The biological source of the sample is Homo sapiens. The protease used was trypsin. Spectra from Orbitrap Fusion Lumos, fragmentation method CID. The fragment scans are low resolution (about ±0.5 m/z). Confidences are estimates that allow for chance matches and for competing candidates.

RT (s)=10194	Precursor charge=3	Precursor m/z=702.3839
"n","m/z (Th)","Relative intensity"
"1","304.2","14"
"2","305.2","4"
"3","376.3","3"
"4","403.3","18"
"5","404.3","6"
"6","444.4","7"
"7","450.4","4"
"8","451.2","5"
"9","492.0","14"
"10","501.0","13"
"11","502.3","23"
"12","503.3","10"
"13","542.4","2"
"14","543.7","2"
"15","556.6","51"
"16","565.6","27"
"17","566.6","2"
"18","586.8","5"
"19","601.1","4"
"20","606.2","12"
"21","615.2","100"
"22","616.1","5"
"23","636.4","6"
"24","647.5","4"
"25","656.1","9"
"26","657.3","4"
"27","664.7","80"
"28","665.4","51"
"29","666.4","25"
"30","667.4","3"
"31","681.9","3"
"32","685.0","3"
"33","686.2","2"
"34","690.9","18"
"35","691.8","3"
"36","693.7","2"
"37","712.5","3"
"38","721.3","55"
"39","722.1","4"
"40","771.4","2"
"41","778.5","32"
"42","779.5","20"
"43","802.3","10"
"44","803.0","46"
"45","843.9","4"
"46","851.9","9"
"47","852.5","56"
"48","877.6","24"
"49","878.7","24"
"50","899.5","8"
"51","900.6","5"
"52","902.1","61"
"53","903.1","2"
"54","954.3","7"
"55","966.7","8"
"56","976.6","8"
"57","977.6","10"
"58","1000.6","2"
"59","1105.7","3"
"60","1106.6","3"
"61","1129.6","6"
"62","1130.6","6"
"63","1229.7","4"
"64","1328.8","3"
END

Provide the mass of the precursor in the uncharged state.
2104.130 Da, calculated as (m/z − 1.00728) × 3.

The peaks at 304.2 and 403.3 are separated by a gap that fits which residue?
For a gap of 99.1, the match is valine (V), with residue mass 99.1.

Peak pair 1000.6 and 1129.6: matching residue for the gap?
Gap: 129.0 | Match: glutamate (E) | Residue mass: 129.0

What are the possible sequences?
(+229.16)-TLPDDQTEVVIYVVER
P(correct): 99%
Competing matches: none found

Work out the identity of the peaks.
304.2 is y2, 403.3 is y3, 404.3 is y3 isotope, 444.4 is b2, 501.0 is b7++, 502.3 is y4, 503.3 is y4 isotope, 556.6 is b8-H2O++, 565.6 is b8++, 615.2 is b9++, 647.5 is y5-H2O, 664.7 is b10++, 665.4 is y5, 666.4 is y5 isotope, 721.3 is b11++, 771.4 is b5, 778.5 is y6, 779.5 is y6 isotope, 802.3 is b12++, 851.9 is b13++, 877.6 is y7, 899.5 is b6, 900.6 is b6 isotope, 976.6 is y8, 1000.6 is b7, 1105.7 is y9, 1129.6 is b8

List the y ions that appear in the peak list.
y2, y3, y4, y5, y6, y7, y8 and y9.

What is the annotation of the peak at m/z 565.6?
At m/z 565.6 the ion is b8++, which denotes the first 8 residues (TLPDDQTE), charge 2+.

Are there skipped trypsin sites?
No missed cleavages.

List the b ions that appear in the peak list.
b2, b5, b6, b7, b8, b9, b10, b11, b12 and b13.